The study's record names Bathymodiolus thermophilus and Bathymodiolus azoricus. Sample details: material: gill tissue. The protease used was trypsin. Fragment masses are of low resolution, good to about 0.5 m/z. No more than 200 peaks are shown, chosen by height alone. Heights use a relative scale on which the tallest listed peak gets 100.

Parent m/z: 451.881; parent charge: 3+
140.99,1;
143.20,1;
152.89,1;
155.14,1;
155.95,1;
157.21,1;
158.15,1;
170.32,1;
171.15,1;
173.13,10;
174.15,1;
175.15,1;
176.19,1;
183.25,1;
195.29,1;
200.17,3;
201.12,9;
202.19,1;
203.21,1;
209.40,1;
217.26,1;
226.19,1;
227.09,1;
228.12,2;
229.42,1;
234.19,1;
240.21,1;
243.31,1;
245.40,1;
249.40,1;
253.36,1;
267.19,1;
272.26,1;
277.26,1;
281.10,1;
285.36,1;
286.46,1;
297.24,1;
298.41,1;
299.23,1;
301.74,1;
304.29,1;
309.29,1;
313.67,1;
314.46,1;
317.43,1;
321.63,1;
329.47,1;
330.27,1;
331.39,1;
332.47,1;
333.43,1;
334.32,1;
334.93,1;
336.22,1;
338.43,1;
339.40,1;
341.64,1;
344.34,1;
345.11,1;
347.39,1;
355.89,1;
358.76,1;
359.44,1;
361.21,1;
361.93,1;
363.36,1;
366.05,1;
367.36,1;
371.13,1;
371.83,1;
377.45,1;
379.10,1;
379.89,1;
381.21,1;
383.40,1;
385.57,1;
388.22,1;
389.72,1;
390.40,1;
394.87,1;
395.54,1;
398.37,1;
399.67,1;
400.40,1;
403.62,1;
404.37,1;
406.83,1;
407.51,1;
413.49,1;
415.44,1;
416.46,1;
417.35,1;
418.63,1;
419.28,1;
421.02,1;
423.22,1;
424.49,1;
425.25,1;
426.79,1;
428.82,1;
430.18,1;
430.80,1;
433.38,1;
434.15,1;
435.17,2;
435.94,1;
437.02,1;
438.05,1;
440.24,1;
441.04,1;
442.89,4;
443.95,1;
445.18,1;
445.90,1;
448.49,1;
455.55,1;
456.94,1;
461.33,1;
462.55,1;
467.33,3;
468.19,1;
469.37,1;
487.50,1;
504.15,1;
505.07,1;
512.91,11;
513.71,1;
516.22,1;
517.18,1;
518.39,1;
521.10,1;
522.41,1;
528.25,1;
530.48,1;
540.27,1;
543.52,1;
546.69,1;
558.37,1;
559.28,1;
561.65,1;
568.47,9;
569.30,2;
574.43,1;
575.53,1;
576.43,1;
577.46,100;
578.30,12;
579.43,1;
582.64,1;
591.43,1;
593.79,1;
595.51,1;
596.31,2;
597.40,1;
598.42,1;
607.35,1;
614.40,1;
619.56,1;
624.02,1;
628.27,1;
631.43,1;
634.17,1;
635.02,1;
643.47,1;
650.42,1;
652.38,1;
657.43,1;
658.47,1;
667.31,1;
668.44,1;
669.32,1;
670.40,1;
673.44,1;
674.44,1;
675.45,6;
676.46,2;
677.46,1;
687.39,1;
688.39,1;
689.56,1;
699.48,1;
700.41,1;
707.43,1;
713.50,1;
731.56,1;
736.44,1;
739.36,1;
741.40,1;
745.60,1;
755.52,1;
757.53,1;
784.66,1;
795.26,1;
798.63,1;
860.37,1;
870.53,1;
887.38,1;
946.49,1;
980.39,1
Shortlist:
  SLEDNKAEYER (near certain, 99%)
Mods: none | Elemental formula: C56H88N16O23 | Theoretical neutral mass: 1352.6208 Da | Share of listed intensity explained: 65% | Measured neutral mass: 1352.621 Da | Residues the ladder does not order: S1-L2, D4-E8, Y9-R11
Labelled peaks: y9(2+) at 577.46 | y8(2+) at 512.91 | a2 at 173.13 | y9-18(2+) at 568.47 | b2 at 201.12 | y3 at 467.33 | b8-18(2+) at 435.17 | y3 iso1 at 468.19